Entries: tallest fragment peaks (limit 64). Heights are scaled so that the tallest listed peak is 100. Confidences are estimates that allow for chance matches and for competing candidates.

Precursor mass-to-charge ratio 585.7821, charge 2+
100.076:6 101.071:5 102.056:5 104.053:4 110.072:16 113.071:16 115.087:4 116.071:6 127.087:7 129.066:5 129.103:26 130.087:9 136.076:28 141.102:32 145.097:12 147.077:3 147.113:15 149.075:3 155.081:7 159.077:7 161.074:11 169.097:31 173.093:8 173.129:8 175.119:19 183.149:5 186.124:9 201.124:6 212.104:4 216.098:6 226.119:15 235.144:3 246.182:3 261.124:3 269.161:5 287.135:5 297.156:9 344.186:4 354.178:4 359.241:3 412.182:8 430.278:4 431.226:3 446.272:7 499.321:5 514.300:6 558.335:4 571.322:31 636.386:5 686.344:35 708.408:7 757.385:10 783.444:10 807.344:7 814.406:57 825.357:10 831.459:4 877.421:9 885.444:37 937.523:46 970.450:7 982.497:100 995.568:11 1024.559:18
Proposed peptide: GMPAGAN[Deamidated]GGPGGVK
P(correct): 0.99
Elemental formula: C48H79N15O17S
Monoisotopic mass: 1169.5499 Da
Intensity explained: 46%
Bonds covered: 9 of 13
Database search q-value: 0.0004
Protein: Intraflagellar transport protein IFT88, putative (Tb11.55.0006, Q386Y0)
Organism: Trypanosoma brucei
Fragment matches: y1 (147.113); y2 (246.182); y6 (514.300); y7 (571.322); y8 (686.344); y9 (757.385); y10 (814.406); y11 (885.444); y12 (982.497); y1-H2O (129.103); y1-NH3 (130.087); a2 (161.074); int. GGP (212.104); int. PAG (226.119); int. PAGA (297.156); int. PAGAN[Deamidated] (412.182); imm M (104.053)

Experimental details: The sample was obtained from Trypanosoma brucei. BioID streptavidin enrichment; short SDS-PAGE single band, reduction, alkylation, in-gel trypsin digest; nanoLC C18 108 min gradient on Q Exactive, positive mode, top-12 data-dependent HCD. Sample details: material: cells; time: bloodstream form. Proteolysis was carried out with trypsin. For these measurements the instrument was Q Exactive. Fragment m/z values are singly charged equivalents where a charge could be assigned, and as recorded otherwise.